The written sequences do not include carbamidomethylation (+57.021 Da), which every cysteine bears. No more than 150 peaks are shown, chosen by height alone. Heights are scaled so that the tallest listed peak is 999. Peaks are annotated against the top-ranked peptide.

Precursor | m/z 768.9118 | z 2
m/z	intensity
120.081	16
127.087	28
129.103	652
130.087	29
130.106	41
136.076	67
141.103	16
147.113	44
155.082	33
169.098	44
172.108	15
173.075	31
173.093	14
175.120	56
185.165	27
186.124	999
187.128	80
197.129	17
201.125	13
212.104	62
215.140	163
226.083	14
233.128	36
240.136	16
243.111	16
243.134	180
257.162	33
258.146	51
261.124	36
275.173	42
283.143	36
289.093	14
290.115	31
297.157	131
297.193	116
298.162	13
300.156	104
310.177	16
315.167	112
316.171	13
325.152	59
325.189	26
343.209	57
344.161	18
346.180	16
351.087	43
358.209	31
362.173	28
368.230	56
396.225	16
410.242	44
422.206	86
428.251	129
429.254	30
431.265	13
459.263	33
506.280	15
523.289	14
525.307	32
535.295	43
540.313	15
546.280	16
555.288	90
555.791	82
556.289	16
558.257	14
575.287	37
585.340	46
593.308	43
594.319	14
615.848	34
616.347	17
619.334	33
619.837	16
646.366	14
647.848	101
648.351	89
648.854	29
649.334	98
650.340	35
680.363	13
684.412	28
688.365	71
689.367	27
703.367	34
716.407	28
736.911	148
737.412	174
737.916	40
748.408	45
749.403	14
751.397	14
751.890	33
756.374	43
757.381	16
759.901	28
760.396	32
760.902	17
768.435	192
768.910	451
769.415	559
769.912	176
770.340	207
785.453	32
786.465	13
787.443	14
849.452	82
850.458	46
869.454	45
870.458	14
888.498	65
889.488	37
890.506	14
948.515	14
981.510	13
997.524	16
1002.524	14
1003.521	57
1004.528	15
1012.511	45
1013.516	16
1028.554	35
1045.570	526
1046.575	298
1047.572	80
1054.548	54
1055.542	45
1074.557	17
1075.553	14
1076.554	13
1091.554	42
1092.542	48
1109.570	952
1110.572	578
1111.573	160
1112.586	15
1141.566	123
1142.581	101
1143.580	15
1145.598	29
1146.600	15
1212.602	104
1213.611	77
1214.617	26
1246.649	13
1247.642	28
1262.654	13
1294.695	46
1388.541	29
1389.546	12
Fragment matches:
m/z 147.113: y1 +K
m/z 275.173: y2 +Q
m/z 422.206: y3 +M(ox)
m/z 535.295: y4 +L
m/z 649.334: y5 +N
m/z 748.408: y6 +V
m/z 849.452: y7 +T
m/z 1012.511: y8 +Y
m/z 1109.570: y9 +P
m/z 555.288: y9^2
m/z 619.334: y10^2 +K
m/z 1294.695: y11 +G
m/z 647.848: y11^2
m/z 243.134: b2 +IE
m/z 300.156: b3 +G
m/z 428.251: b4 +K
m/z 525.307: b5 +P
m/z 688.365: b6 +Y
m/z 888.498: b8 +TV
m/z 1002.524: b9 +N
m/z 1262.654: b11 +LM(ox)
m/z 129.103: y1-18
m/z 130.087: y1-17
m/z 257.162: y2-18
m/z 258.146: y2-17
m/z 358.209: y3-64
m/z 585.340: y5-64
m/z 785.453: y7-64
m/z 948.515: y8-64
m/z 1045.570: y9-64
m/z 1091.554: y9-18
m/z 1092.542: y9-17
m/z 523.289: y9-64^2
m/z 546.280: y9-18^2
m/z 615.848: y11-64^2
m/z 703.367: y12-18^2
m/z 410.242: b4-18
m/z 215.140: a2
m/z 736.911: precursor-64^2
m/z 759.901: precursor-18^2
m/z 760.396: precursor-17^2
m/z 768.910: precursor^2
m/z 297.157: internal EGK-18
m/z 315.167: internal EGK
m/z 344.161: internal PYT-18
m/z 362.173: internal PYT
m/z 575.287: internal PYTVN
m/z 136.076: immonium Y
m/z 130.106: y1-18 iso1
m/z 298.162: internal EGK-18 iso1
m/z 316.171: internal EGK iso1
m/z 429.254: b4 iso1
m/z 555.791: y9^2 iso1
m/z 556.289: y9^2 iso2
m/z 616.347: y11-64^2 iso1
m/z 619.837: y10^2 iso1
m/z 648.351: y11^2 iso1
m/z 648.854: y11^2 iso2
m/z 650.340: y5 iso1
m/z 689.367: b6 iso1
m/z 737.412: precursor-64^2 iso1
m/z 737.916: precursor-64^2 iso2
m/z 760.902: precursor-17^2 iso1
m/z 769.415: precursor^2 iso1
m/z 769.912: precursor^2 iso2
m/z 850.458: y7 iso1
m/z 1013.516: y8 iso1
m/z 1046.575: y9-64 iso1
m/z 1047.572: y9-64 iso2
m/z 1110.572: y9 iso1
m/z 1111.573: y9 iso2
m/z 1112.586: y9 iso3
Best hit: IEGKPYTVNLM(ox)QK
Estimated confidence: almost certain, 99%
Modifications: oxidation on M11
Error: +4.7 ppm
Matched intensity: 67%
Backbone bonds with an ion: 11 of 12
From protein: Disintegrin and metalloproteinase domain-containing protein 2 (ADAM2, Q99965)
Position in protein: 51-63
Species: Homo sapiens

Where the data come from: Sample origin: Homo sapiens. Fragmentation used: HCD.